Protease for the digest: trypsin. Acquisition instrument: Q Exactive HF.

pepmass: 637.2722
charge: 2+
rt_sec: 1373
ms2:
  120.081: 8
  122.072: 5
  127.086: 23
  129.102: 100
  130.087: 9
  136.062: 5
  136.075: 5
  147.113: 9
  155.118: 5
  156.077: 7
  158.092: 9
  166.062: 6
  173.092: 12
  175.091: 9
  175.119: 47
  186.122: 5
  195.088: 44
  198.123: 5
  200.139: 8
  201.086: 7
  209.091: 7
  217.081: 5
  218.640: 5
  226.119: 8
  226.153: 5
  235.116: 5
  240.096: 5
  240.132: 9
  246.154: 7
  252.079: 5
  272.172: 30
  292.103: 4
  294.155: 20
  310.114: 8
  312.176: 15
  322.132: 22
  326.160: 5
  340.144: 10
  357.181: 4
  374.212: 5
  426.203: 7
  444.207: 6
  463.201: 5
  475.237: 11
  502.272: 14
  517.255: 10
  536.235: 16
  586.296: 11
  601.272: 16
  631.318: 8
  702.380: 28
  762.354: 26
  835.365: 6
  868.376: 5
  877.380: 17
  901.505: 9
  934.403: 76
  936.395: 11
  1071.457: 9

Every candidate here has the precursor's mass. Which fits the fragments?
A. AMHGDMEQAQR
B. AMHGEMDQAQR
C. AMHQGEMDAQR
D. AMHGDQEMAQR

Answer: A
Count of matched b and y ions: 10 for A, 8 for B, 6 for C and 8 for D.

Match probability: 0.99
Matched peaks: 158.092 = y1-NH3; 175.091 = a2; 175.119 = y1; 310.114 = HGD internal; 322.132 = b3-H2O; 340.144 = b3; 374.212 = y3; 502.272 = y4; 536.235 = y9++; 631.318 = y5; 762.354 = y6; 877.380 = y7; 934.403 = y8; 1071.457 = y9